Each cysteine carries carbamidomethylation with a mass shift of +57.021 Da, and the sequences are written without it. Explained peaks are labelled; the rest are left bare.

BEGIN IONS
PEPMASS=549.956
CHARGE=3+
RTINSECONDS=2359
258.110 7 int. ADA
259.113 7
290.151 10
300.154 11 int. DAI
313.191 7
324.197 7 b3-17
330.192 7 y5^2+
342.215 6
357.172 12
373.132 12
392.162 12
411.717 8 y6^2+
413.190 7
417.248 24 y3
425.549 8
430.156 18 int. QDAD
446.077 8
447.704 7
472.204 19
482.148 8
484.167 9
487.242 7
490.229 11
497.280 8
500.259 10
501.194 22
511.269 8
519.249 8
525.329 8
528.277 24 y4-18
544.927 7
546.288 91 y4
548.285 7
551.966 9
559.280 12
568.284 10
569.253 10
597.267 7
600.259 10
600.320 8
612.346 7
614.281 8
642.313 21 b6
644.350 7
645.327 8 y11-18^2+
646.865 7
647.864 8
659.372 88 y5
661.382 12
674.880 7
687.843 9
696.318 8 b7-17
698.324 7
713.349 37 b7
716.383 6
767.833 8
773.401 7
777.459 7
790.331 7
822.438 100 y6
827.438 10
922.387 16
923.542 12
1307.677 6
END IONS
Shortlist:
1. VLQDADAIYLEEIR (90%)
Calculated mass: 1646.8516 Da; Explained intensity: 51%; Cleavages seen: 6 of 13; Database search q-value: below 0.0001; Protein: GMP synthase [glutamine-hydrolyzing] (guaA, B8GVI7); Measured neutral mass: 1646.846 Da; Order not fixed by the main ion series: V1-D6, E12-R14

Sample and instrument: In terms of species, the sample is from Caulobacter vibrioides NA1000. The sample: strain: NA1000; material: whole cells. The protein sample was treated with trypsin for digestion. Which instrument? timsTOF Pro.